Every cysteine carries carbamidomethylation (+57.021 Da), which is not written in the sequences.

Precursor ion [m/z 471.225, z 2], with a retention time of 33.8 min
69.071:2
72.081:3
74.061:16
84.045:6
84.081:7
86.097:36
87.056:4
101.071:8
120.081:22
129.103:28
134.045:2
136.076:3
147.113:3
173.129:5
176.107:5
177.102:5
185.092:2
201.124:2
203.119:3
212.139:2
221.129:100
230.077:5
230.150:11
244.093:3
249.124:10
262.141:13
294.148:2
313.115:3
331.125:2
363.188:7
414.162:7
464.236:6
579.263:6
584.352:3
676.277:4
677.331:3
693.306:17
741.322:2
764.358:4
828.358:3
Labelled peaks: imm. E-H2O (84.045), imm. K-NH3 (84.081), imm. L/I (86.097), imm. N (87.056), imm. F (120.081), y1-H2O (129.103), y1 (147.113), a2 (173.129), b2 (201.124), a3 (230.150), y2 (294.148), y6 (741.322), y7-CH4SO (764.358), y7 (828.358)
Candidates, best first:
1) ISGENFM(ox)K (prob. 98%)
Modifications: oxidation on M7
Molecular formula: C40H64N10O14S
Calculated monoisotopic mass: 940.4324 Da
Bonds covered: 4 of 7
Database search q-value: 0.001
Source protein: TonB-dependent receptor (PBR_0283, D8DV04)

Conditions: The biological source of the sample is Segatella baroniae B14. The protease used was trypsin. MS/MS on Q Exactive HF, fragmentation by HCD.